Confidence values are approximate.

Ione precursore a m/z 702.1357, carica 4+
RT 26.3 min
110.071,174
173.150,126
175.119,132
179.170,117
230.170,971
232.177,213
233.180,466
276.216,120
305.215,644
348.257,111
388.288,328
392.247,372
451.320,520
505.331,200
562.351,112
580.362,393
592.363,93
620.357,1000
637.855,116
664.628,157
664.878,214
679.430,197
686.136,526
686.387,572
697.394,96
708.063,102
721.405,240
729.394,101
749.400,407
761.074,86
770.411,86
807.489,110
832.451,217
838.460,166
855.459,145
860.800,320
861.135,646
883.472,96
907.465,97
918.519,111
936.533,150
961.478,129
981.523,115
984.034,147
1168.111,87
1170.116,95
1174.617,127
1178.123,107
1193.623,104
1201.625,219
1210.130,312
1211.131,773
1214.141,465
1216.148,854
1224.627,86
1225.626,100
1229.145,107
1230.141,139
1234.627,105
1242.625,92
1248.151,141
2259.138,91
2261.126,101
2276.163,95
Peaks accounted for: [(451.320, "y1+ +K[+304.2071]"), (580.362, "y2+ +E"), (679.430, "y3+ +V"), (807.489, "y4+ +Q"), (936.533, "y5+ +E"), (686.387, "y11+++"), (392.247, "b1+ +[+304.2071]-S"), (505.331, "b2+ +L"), (620.357, "b3+ +D"), (749.400, "b4+ +E"), (729.394, "b7++ +M[+15.9949]EK[+304.2071]"), (562.351, "y2-H2O+"), (918.519, "y5-H2O+"), (961.478, "b6-CH4SO+"), (592.363, "a3+"), (721.405, "a4+"), (686.136, "precursor-CH4SO++++"), (305.215, "intact tag")]
Assignment: [+304.2071]-SLDEM[+15.9949]EK[+304.2071]QQREQVEK[+304.2071]
Certainty: secure
Modifications: a TMTpro tag on the N-terminus, oxidation on M5, a TMTpro tag on K7 and a TMTpro tag on K15; Molecular formula: C100[13C]21H204N26[15N]6O40S; Error: -0.8 ppm; Matched intensity: 38%; Protein match: Splicing factor, proline- and glutamine-rich (SFPQ, P23246); Residues: 496-510; Observed mass: 2804.514 Da; Order not shown by the fragments: M5-K7, Q8-R10

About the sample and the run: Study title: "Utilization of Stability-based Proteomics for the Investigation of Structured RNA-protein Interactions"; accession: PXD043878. Organism(s): Homo sapiens. Proteolysis: trypsin. Note that the data were acquired on Orbitrap Exploris 480 with HCD fragmentation.